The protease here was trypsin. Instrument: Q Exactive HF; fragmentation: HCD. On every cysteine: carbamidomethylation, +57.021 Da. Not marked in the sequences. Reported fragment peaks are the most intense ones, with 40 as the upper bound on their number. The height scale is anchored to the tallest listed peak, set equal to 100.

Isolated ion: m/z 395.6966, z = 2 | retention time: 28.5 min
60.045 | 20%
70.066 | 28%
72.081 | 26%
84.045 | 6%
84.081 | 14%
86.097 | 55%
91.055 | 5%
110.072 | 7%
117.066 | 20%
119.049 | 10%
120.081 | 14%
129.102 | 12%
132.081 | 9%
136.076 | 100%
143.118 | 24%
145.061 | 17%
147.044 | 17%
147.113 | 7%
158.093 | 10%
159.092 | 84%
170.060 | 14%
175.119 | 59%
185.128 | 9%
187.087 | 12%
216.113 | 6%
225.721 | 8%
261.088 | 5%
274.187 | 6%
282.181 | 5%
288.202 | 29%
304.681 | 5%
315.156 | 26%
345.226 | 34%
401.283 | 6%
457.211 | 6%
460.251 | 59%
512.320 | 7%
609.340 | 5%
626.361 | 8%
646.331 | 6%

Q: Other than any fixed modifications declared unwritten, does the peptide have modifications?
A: None.

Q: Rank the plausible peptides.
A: SGWDAVR [0.99]

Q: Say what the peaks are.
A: y1 (175.119) | y2 (274.187) | y3 (345.226) | y4 (460.251) | y5 (646.331) | b2 (145.061) | y1-NH3 (158.093) | y5-NH3^2+ (315.156) | a1 (60.045) | a2 (117.066) | immonium V (72.081) | immonium W (159.092)

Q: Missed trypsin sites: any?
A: Zero missed sites.

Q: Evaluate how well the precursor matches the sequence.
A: The error is +2.1 ppm, given a calculated m/z of 395.6958.

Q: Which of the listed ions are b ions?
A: b2.